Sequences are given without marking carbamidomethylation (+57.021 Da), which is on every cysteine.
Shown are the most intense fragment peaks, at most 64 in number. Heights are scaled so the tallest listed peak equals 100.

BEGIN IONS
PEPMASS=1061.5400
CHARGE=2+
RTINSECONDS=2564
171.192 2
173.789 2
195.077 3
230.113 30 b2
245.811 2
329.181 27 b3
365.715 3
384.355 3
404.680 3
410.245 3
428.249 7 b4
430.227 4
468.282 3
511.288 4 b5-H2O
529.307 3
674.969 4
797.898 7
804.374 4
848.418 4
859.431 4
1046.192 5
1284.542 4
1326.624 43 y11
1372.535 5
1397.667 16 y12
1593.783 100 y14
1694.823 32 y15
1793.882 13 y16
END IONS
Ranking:
1. TQVVTPVAPLSQQAGYFCR, very likely, 90%
Calculated monoisotopic mass: 2121.0677 Da
Backbone bonds with an ion: 6 of 18
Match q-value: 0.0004
Measured neutral mass: 2121.065 Da

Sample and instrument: Organism: Arabidopsis thaliana. Cleaved with trypsin.